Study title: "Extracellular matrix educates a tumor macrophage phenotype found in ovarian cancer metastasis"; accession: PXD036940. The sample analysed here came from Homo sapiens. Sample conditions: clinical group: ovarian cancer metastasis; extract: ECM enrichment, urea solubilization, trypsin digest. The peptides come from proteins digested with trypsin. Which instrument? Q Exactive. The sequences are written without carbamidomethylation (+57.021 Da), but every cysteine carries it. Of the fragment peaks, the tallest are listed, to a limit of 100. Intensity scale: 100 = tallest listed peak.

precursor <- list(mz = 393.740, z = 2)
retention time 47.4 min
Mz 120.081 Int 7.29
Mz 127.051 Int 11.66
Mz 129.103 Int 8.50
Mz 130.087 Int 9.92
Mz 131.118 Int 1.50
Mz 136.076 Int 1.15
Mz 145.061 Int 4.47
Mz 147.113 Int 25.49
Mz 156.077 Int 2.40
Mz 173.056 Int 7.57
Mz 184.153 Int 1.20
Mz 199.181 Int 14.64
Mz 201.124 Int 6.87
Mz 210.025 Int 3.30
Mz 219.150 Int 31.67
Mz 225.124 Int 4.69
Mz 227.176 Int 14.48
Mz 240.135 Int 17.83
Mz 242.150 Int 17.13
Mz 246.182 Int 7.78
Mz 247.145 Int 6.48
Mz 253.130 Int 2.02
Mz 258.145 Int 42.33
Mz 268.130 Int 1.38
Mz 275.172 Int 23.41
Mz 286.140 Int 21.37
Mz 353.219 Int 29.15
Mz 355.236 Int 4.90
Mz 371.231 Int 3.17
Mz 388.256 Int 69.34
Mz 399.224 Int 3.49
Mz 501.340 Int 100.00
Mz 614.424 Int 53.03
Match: GDLLIQK (75%); GDLLLQK (20%)
Neutral mass: 785.465 Da
Interpreted peaks (best match): 129.103 [y1-H2O], 130.087 [y1-NH3], 145.061 [a2], 147.113 [y1], 173.056 [b2], 199.181 [int LL-CO], 227.176 [int LL], 242.150 [int IQ], 258.145 [a3], 268.130 [b3-H2O], 275.172 [y2], 286.140 [b3], 355.236 [int LIQ], 371.231 [y3-NH3], 388.256 [y3], 399.224 [b4], 501.340 [y4], 614.424 [y5]